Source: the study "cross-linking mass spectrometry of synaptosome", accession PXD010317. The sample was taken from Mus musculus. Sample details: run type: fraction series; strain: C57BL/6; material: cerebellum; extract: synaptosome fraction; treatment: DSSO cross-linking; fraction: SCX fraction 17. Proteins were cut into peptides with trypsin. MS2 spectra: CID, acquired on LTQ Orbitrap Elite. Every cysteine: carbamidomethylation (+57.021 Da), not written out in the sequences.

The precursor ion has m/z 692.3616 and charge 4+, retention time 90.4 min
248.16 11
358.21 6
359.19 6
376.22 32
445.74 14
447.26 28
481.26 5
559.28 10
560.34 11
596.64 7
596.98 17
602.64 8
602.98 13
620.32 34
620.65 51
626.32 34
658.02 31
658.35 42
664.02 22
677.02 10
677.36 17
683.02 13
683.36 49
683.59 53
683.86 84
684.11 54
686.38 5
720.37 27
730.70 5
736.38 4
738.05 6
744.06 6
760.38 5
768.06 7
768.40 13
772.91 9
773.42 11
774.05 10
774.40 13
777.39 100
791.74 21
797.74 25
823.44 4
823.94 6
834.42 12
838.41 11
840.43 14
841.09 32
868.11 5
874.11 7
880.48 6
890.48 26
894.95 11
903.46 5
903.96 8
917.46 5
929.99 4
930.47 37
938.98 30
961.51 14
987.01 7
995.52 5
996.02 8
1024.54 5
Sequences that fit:
1. QAATSPSRLTVHEGQELALGCLAQTK, 0.90
Molecular formula: C116H196N36O40S
Theoretical neutral mass: 2765.4130 Da
Error: +1.5 ppm
Share of listed intensity explained: 45%
Backbone bonds with an ion: 9 of 25
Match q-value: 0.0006
Protein match: Immunoglobulin superfamily member 8 (Igsf8, Q8R366)
Protein's organism: Mus musculus
Order not shown by the fragments: Q1-L17
Matched peaks: 248.16 (y(2)); 376.22 (y(3)); 447.26 (y(4)); 560.34 (y(5)); 720.37 (y(6)); 777.39 (y(7)); 890.48 (y(8)); 445.74 (y(8)(2+)); 961.51 (y(9)); 481.26 (y(9)(2+)); 903.46 (b(17)(2+)); 602.64 (b(17)(3+)); 938.98 (b(18)(2+)); 626.32 (b(18)(3+)); 995.52 (b(19)(2+)); 664.02 (b(19)(3+)); 683.02 (b(20)(3+)); 797.74 (b(23)(3+)); 840.43 (b(24)(3+)); 874.11 (b(25)(3+)); 358.21 (y(3)-H2O); 359.19 (y(3)-NH3); 838.41 (b(16)-NH3(2+)); 894.95 (b(17)-NH3(2+)); 930.47 (b(18)-NH3(2+)); 987.01 (b(19)-NH3(2+)); 602.98 (b(17)(3+) isotope); 903.96 (b(17)(2+) isotope); 996.02 (b(19)(2+) isotope)